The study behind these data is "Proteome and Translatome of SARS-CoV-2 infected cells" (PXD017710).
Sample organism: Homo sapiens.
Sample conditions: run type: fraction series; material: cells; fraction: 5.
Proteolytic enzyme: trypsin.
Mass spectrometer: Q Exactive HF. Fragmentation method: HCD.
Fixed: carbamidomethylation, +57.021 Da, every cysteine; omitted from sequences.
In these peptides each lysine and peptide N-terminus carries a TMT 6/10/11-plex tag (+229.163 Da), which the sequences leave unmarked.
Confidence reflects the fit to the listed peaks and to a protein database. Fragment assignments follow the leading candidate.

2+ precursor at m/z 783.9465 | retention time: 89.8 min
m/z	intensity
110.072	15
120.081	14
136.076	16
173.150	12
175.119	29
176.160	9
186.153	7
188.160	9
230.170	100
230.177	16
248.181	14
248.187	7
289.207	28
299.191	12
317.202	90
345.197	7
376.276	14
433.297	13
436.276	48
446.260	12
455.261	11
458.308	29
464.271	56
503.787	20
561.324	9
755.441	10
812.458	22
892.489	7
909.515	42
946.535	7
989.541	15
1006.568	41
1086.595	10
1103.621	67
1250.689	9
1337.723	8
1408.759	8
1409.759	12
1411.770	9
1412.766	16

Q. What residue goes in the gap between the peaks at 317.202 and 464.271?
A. The interval measures 147.069 and matches phenylalanine (F), residue mass 147.068.

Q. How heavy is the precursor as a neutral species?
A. Result 1565.878 Da; calc: (m/z − 1.00728) × 2.

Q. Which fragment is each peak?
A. y1 +R = 175.12, y4 +GLL = 458.31, y9++ = 455.26, y10 +P = 1006.57, y10++ = 503.79, y11 +P = 1103.62, y12 +F = 1250.69, b1 +S = 317.20, b2 +F = 464.27, b3 +P = 561.32, b6 +PPG = 812.46, y9-NH3 = 892.49, y10-NH3 = 989.54, y11-NH3 = 1086.60, b2-H2O = 446.26, a1 = 289.21, a2 = 436.28, imm(F) = 120.08, intact tag = 230.17

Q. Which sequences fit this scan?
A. SFPPPGPAEGLLR [99%]

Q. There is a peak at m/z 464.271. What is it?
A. Ion: b2. m/z: 464.271. Corresponds to the first 2 residues (SF), charge 1+.